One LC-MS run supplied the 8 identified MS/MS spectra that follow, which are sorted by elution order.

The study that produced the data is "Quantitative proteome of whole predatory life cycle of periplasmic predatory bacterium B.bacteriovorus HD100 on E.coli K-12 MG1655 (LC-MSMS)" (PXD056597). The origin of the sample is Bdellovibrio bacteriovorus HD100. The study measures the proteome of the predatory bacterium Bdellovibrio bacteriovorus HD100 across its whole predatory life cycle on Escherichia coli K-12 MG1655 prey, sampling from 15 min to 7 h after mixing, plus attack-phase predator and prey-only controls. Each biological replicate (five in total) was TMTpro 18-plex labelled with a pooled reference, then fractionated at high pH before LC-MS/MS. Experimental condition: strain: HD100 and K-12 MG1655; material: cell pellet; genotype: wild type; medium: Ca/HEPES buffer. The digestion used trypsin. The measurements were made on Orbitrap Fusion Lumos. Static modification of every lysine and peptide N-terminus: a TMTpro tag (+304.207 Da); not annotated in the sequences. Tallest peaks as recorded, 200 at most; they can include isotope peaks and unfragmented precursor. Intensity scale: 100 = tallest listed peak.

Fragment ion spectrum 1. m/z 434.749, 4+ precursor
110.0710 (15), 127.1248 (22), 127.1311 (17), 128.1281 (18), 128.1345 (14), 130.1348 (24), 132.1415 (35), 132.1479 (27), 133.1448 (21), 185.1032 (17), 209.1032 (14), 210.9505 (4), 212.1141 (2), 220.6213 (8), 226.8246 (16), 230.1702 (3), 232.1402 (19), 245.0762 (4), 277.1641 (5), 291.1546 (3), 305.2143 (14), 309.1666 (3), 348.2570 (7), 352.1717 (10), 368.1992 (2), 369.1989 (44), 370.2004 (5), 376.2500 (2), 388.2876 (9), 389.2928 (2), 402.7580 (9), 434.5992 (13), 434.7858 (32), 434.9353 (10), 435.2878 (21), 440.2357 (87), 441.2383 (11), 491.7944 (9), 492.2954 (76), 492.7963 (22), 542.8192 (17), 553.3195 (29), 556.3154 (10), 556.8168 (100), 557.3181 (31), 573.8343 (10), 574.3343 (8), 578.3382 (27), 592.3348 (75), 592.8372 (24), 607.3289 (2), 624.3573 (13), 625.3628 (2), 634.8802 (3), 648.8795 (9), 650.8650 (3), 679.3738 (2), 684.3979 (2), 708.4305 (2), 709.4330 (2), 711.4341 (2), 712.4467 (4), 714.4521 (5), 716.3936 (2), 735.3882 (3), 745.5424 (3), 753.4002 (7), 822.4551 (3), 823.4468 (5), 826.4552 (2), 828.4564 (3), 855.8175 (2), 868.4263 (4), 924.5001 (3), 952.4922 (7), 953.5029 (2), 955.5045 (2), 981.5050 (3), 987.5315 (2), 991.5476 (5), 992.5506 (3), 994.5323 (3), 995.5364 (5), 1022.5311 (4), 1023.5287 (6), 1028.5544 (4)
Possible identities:
1) MKDEAIAHGR (confidence 0.99)
Fragment ions: 110.0710 is H immonium | 127.1248 is reporter | 127.1311 is reporter | 128.1281 is reporter | 128.1345 is reporter | 130.1348 is reporter | 132.1415 is reporter | 132.1479 is reporter | 133.1448 is reporter | 185.1032 is y3++ | 209.1032 is int AH | 220.6213 is y4++ | 232.1402 is y2 | 245.0762 is int DE | 277.1641 is y5++ | 305.2143 is intact tag | 352.1717 is y3-NH3 | 368.1992 is y7-H2O++ | 369.1989 is y3 | 370.2004 is y3 isotope | 440.2357 is y4 | 441.2383 is y4 isotope | 492.2954 is b3++ | 492.7963 is b3++ isotope | 553.3195 is y5 | 556.8168 is b4++ | 557.3181 is b4++ isotope | 592.3348 is b5++ | 592.8372 is b5++ isotope | 607.3289 is y6-NH3 | 624.3573 is y6 | 625.3628 is y6 isotope | 648.8795 is b6++ | 650.8650 is y9++ | 684.3979 is b7++ | 735.3882 is y7-H2O | 753.4002 is y7 | 868.4263 is y8

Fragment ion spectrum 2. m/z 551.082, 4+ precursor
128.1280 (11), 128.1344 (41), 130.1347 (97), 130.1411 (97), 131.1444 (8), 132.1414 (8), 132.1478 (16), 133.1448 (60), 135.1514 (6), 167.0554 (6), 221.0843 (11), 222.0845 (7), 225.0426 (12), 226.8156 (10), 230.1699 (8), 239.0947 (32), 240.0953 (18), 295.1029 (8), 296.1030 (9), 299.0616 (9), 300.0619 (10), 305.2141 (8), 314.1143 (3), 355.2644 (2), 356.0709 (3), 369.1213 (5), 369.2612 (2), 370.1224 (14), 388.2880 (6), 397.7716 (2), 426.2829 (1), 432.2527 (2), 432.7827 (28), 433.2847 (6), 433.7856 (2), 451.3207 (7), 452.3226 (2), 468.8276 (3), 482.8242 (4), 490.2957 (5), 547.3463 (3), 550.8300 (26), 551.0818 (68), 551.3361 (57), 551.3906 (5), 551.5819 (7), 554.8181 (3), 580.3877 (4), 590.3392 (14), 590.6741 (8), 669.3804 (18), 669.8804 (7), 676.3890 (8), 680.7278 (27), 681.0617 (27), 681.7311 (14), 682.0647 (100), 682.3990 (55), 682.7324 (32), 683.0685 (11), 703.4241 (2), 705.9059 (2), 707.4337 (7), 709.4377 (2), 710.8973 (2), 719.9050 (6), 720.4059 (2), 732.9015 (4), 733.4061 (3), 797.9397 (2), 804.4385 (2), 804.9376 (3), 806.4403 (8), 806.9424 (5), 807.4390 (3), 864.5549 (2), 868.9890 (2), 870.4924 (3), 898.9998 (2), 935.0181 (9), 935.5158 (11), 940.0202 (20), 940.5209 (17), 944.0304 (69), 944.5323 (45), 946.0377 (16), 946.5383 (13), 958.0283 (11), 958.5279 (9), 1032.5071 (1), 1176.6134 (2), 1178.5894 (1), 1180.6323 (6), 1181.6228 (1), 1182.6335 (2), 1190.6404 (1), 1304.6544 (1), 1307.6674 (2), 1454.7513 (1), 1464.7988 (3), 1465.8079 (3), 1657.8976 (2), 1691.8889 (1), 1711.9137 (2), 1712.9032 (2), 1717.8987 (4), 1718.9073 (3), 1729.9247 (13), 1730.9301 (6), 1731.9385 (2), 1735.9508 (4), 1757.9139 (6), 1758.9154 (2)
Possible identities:
1) KGGLEEDTVGRK (confidence 0.90)
Fragment ions: 128.1280 is reporter | 128.1344 is reporter | 130.1347 is reporter | 130.1411 is reporter | 131.1444 is reporter | 132.1414 is reporter | 132.1478 is reporter | 133.1448 is reporter | 135.1514 is reporter | 305.2141 is intact tag | 369.2612 is b1++ | 397.7716 is b2++ | 426.2829 is b3++ | 432.7827 is y5++ | 433.2847 is y5++ isotope | 433.7856 is y5++ 2nd isotope | 451.3207 is y1 | 452.3226 is y1 isotope | 482.8242 is b4++ | 490.2957 is y6++ | 547.3463 is b5++ | 551.0818 is p++++ | 551.3361 is p++++ isotope | 551.5819 is p++++ 2nd isotope | 554.8181 is y7++ | 669.3804 is b7++ | 669.8804 is b7++ isotope | 710.8973 is b8-H2O++ | 719.9050 is b8++ | 720.4059 is b8++ isotope | 732.9015 is y11++ | 733.4061 is y11++ isotope | 864.5549 is y5 | 1464.7988 is y11 | 1465.8079 is y11 isotope

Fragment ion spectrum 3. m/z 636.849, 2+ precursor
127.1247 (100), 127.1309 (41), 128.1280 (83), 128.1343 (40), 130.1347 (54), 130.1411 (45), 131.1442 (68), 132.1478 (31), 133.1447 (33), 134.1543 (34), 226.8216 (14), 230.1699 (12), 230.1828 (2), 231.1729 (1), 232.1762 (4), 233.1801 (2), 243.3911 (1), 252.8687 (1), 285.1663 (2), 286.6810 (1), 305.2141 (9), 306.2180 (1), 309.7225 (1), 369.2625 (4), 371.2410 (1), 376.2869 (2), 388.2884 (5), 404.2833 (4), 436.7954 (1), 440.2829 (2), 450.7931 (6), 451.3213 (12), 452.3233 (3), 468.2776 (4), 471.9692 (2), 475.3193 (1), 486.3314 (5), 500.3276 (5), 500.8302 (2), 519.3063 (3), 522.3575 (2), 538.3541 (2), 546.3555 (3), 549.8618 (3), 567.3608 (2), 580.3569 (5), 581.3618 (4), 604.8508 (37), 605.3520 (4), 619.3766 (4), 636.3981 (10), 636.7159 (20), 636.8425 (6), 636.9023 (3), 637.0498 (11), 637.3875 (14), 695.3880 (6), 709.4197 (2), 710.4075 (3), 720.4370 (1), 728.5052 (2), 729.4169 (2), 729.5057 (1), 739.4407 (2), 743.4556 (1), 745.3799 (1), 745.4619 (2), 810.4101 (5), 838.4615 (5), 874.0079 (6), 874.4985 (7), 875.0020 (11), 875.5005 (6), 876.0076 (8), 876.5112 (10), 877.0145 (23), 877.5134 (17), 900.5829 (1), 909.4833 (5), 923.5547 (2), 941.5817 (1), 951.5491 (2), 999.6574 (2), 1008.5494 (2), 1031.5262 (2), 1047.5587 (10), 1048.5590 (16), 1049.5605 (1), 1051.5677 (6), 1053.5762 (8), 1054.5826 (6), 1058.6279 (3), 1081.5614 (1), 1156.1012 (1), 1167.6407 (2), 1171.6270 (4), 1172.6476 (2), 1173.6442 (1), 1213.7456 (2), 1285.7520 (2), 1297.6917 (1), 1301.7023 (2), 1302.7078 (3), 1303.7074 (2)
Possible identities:
1) VAAYEIM(+15.99)R (confidence 0.90)
Fragment ions: 127.1247 is reporter | 127.1309 is reporter | 128.1280 is reporter | 128.1343 is reporter | 130.1347 is reporter | 130.1411 is reporter | 131.1442 is reporter | 132.1478 is reporter | 133.1447 is reporter | 134.1543 is reporter | 305.2141 is intact tag | 306.2180 is intact tag isotope | 371.2410 is y3-CH4SO | 376.2869 is a1 | 404.2833 is b1 | 475.3193 is b2 | 546.3555 is b3 | 604.8508 is p-CH4SO++ | 605.3520 is p-CH4SO++ isotope | 709.4197 is b4 | 838.4615 is b5 | 923.5547 is a6 | 951.5491 is b6

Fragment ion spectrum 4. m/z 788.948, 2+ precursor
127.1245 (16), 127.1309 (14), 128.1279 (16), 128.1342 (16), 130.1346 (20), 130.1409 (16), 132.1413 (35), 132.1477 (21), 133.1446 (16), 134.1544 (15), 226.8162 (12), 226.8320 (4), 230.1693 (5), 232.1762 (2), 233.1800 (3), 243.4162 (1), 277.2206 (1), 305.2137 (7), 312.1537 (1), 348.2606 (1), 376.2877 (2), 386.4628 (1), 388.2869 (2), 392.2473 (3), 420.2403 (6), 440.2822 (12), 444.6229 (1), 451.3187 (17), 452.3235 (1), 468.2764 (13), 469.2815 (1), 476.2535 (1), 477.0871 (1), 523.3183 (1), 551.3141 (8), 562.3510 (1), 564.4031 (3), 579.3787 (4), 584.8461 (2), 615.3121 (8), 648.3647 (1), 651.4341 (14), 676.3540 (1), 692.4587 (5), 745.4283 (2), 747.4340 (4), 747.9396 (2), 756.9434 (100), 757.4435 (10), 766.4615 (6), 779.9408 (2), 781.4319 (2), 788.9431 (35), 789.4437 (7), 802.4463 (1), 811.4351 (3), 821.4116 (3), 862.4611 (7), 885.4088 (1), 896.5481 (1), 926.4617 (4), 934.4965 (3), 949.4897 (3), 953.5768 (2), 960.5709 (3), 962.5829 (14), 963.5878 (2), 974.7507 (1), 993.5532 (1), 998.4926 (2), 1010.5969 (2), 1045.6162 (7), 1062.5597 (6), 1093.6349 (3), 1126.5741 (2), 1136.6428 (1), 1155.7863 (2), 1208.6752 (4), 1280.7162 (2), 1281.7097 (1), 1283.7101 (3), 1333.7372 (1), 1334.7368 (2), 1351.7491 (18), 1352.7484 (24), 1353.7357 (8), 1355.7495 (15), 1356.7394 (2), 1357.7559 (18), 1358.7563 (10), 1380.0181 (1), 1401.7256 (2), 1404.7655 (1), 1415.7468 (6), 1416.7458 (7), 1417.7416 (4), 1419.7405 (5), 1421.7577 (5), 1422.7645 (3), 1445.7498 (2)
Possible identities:
1) YM(+15.99)PVDSIK (confidence 0.99)
Fragment ions: 127.1245 is reporter | 127.1309 is reporter | 128.1279 is reporter | 128.1342 is reporter | 130.1346 is reporter | 130.1409 is reporter | 132.1413 is reporter | 132.1477 is reporter | 133.1446 is reporter | 134.1544 is reporter | 305.2137 is intact tag | 312.1537 is int PVD | 440.2822 is a1 | 451.3187 is y1 | 452.3235 is y1 isotope | 468.2764 is b1 | 469.2815 is b1 isotope | 551.3141 is b2-CH4SO | 564.4031 is y2 | 615.3121 is b2 | 648.3647 is b3-CH4SO | 651.4341 is y3 | 747.4340 is b4-CH4SO | 756.9434 is p-CH4SO++ | 757.4435 is p-CH4SO++ isotope | 766.4615 is y4 | 779.9408 is p-H2O++ | 788.9431 is p++ | 789.4437 is p++ isotope | 811.4351 is b4 | 862.4611 is b5-CH4SO | 926.4617 is b5 | 949.4897 is b6-CH4SO | 962.5829 is y6 | 963.5878 is y6 isotope | 1045.6162 is y7-CH4SO | 1126.5741 is b7

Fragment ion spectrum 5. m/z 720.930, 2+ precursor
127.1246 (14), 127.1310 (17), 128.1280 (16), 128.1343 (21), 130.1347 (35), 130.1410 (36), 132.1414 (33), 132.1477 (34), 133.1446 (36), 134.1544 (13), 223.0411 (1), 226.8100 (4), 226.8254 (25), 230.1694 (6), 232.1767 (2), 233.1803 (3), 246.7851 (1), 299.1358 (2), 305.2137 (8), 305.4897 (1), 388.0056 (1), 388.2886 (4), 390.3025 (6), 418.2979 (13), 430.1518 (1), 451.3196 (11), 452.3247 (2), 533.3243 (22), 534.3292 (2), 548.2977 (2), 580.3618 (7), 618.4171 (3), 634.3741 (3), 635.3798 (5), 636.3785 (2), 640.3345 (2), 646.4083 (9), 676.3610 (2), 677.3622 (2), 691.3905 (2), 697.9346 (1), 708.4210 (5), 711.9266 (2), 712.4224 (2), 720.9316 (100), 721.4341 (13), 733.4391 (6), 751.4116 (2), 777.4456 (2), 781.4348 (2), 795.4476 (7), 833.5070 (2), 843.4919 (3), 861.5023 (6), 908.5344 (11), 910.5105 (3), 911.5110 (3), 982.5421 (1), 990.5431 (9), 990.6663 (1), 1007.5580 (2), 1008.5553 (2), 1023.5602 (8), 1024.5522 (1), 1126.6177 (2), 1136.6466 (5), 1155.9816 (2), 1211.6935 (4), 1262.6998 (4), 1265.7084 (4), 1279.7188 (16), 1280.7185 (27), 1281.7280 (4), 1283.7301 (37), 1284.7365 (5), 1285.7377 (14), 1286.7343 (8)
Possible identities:
1) LDLSQEK (confidence 0.99)
Fragment ions: 127.1246 is reporter | 127.1310 is reporter | 128.1280 is reporter | 128.1343 is reporter | 130.1347 is reporter | 130.1410 is reporter | 132.1414 is reporter | 132.1477 is reporter | 133.1446 is reporter | 134.1544 is reporter | 305.2137 is intact tag | 390.3025 is a1 | 418.2979 is b1 | 451.3196 is y1 | 452.3247 is y1 isotope | 533.3243 is b2 | 534.3292 is b2 isotope | 580.3618 is y2 | 618.4171 is a3 | 646.4083 is b3 | 691.3905 is y3-NH3 | 708.4210 is y3 | 711.9266 is p-H2O++ | 712.4224 is p-NH3++ | 720.9316 is p++ | 721.4341 is p++ isotope | 733.4391 is b4 | 777.4456 is y4-H2O | 795.4476 is y4 | 833.5070 is a5 | 843.4919 is b5-H2O | 861.5023 is b5 | 908.5344 is y5 | 990.5431 is b6 | 1023.5602 is y6

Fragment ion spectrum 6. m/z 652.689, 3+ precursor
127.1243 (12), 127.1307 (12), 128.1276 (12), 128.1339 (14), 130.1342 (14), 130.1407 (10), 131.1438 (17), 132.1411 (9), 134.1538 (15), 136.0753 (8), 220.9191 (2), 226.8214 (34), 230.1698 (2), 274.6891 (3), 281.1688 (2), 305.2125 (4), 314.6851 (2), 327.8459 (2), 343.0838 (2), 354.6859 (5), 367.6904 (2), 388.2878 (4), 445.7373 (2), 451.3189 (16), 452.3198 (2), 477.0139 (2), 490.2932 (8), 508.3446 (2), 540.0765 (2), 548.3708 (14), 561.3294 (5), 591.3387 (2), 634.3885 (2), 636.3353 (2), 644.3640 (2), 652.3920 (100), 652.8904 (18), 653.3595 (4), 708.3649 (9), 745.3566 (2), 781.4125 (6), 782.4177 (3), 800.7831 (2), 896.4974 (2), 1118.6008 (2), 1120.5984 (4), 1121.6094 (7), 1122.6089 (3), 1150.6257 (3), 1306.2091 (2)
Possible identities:
1) AQGM(+15.99)INLMDNPK (confidence 0.90)
Fragment ions: 127.1243 is reporter | 127.1307 is reporter | 128.1276 is reporter | 128.1339 is reporter | 130.1342 is reporter | 130.1407 is reporter | 131.1438 is reporter | 132.1411 is reporter | 134.1538 is reporter | 274.6891 is y2++ | 305.2125 is intact tag | 445.7373 is y5-H2O++ | 451.3189 is y1 | 452.3198 is y1 isotope | 548.3708 is y2 | 561.3294 is b3 | 644.3640 is b4-CH4SO | 708.3649 is b4

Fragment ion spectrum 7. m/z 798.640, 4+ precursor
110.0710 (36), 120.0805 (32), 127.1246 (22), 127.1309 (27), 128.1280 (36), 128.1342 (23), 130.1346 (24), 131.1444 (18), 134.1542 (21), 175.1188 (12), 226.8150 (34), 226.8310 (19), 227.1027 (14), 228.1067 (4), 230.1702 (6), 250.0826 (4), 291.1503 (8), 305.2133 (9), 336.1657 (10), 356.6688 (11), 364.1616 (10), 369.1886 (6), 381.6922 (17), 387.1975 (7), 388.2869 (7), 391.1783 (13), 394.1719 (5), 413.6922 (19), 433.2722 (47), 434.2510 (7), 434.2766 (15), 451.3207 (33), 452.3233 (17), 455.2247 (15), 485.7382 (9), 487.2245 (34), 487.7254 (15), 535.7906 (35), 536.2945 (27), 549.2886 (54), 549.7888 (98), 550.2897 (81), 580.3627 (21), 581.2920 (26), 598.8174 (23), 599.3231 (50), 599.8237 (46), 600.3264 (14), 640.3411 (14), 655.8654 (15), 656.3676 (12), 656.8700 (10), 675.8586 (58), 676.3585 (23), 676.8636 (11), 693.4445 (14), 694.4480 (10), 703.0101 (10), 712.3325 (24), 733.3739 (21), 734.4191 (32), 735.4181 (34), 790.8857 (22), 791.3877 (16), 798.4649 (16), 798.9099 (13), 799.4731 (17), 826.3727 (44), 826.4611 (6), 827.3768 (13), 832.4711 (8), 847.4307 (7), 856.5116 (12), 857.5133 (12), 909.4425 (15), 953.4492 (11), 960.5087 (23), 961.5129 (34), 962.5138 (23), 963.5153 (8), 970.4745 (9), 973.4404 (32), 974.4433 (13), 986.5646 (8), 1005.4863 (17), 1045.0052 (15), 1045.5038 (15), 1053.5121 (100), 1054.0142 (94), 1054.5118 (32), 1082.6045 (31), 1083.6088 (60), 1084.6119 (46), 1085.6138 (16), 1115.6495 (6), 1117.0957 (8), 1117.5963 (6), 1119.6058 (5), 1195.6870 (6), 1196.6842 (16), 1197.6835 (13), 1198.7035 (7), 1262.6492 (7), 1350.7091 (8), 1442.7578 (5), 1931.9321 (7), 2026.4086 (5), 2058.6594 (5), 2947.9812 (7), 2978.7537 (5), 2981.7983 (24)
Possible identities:
1) EM(+15.99)MNFLPSNNLDDAPVLPTNDRPDR (confidence 0.98)
Fragment ions: 120.0805 is F immonium | 127.1246 is reporter | 127.1309 is reporter | 128.1280 is reporter | 128.1342 is reporter | 130.1346 is reporter | 131.1444 is reporter | 134.1542 is reporter | 175.1188 is y1 | 305.2133 is intact tag | 369.1886 is y3-H2O | 387.1975 is y3 | 485.7382 is y8++ | 487.2245 is int TNDR | 581.2920 is b2 | 640.3411 is y11++ | 675.8586 is y12++ | 676.3585 is y12++ isotope | 676.8636 is y12++ 2nd isotope | 712.3325 is b3 | 733.3739 is y13++ | 790.8857 is y14++ | 791.3877 is y14++ isotope | 826.3727 is b4 | 827.3768 is b4 isotope | 847.4307 is y15++ | 909.4425 is b5-CH4SO | 953.4492 is y8-NH3 | 970.4745 is y8 | 973.4404 is b5 | 974.4433 is b5 isotope | 1045.0052 is y19-NH3++ | 1045.5038 is y19-NH3++ isotope | 1053.5121 is y19++ | 1054.0142 is y19++ isotope | 1054.5118 is y19++ 2nd isotope | 1262.6492 is y11-NH3 | 1350.7091 is y12

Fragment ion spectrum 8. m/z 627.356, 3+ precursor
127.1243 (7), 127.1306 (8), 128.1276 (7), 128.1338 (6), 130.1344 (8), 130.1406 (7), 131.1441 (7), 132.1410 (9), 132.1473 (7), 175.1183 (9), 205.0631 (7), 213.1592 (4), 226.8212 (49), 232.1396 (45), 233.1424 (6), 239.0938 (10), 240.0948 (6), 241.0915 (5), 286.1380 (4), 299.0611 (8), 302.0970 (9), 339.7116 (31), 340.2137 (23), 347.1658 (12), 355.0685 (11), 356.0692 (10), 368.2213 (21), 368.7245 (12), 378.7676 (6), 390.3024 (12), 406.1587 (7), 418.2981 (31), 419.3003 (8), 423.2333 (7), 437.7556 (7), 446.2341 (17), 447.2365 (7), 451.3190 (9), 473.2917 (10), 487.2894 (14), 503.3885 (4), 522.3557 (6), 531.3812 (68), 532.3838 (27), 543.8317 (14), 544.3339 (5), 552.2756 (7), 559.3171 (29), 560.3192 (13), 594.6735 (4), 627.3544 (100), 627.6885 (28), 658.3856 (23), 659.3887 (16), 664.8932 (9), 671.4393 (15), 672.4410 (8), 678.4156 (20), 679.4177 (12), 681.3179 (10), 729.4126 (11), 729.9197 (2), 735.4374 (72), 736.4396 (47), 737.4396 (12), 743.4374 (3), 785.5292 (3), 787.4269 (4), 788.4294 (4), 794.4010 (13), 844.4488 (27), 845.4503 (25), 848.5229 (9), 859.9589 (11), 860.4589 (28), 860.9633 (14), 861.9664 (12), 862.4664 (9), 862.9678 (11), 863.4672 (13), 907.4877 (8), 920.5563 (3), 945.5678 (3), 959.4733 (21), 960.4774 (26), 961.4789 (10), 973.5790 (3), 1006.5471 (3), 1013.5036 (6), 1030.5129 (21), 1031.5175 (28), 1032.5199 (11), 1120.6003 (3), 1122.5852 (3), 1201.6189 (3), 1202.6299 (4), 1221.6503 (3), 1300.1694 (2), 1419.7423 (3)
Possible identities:
1) RGIENVIIEEFTR (confidence 0.90)
Fragment ions: 127.1243 is reporter | 127.1306 is reporter | 128.1276 is reporter | 128.1338 is reporter | 130.1344 is reporter | 130.1406 is reporter | 131.1441 is reporter | 132.1410 is reporter | 132.1473 is reporter | 175.1183 is y1 | 423.2333 is y3 | 437.7556 is b5++ | 487.2894 is b6++ | 543.8317 is b7++ | 544.3339 is b7++ isotope | 552.2756 is y4 | 627.3544 is p+++ | 627.6885 is p+++ isotope | 664.8932 is b9++ | 681.3179 is y5 | 729.4126 is b10++ | 729.9197 is b10++ isotope | 743.4374 is b4-NH3 | 794.4010 is y6 | 907.4877 is y7 | 973.5790 is b6 | 1006.5471 is y8 | 1120.6003 is y9 | 1419.7423 is y12
Further peaks fit a co-eluting peptide: LIM(+15.99)GLADGEVLVDGR, 3+, precursor 626.68. Ions: 232.1396 is y2 | 347.1658 is y3 | 446.2341 is y4 | 531.3812 is b2 | 559.3171 is y5 | 658.3856 is y6 | 678.4156 is b3 | 735.4374 is b4 | 787.4269 is y7 | 844.4488 is y8 | 848.5229 is b5 | 959.4733 is y9 | 1030.5129 is y10